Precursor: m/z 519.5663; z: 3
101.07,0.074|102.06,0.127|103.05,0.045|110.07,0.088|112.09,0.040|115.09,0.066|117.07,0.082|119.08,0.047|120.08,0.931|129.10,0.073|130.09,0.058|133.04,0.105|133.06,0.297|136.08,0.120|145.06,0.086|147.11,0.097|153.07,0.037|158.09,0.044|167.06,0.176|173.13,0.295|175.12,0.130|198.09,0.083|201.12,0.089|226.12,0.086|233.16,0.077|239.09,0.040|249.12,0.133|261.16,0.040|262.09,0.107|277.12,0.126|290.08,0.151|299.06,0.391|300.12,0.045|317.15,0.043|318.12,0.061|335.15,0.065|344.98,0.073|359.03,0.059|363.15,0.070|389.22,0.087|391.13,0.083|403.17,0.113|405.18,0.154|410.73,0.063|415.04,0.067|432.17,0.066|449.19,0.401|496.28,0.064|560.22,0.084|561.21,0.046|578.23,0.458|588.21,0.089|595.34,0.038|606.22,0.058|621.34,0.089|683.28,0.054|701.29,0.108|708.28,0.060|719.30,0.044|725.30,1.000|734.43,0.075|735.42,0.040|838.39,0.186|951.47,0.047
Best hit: GSATC[Carbamidomethyl]ELIFENC[Carbamidomethyl]R
Match confidence: 99%
Modifications: carbamidomethylation on C5 and carbamidomethylation on C12
Elemental formula: C63H101N19O23S2
Theoretical neutral mass: 1555.6759 Da
Precursor mass error: +0.7 ppm
Cleavages seen: 9 of 12
Observed mass: 1555.677 Da
Order not shown by the fragments: G1-S2, A3-T4, C5-E6
Ion assignments: 175.12 y1; 335.15 y2; 449.19 y3; 578.23 y4; 725.30 y5; 363.15 y5^2; 838.39 y6; 951.47 y7; 145.06 b2; 317.15 b4; 606.22 b6; 719.30 b7; 158.09 y1-NH3; 318.12 y2-NH3; 432.17 y3-NH3; 560.22 y4-H2O; 561.21 y4-NH3; 708.28 y5-NH3; 198.09 b3-H2O; 588.21 b6-H2O; 701.29 b7-H2O; 117.07 a2; 233.16 int. IF-CO; 249.12 int. FE-CO; 261.16 int. IF; 262.09 int. TC[Carbamidomethyl]; 277.12 int. FE; 290.08 int. C[Carbamidomethyl]E; 391.13 int. TC[Carbamidomethyl]E; 403.17 int. C[Carbamidomethyl]EL; 102.06 imm. E; 112.09 imm. R-NH3; 120.08 imm. F; 133.04 imm. C(cam)

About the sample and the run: Digest: trypsin. Instrument and fragmentation method: Q Exactive HF, HCD.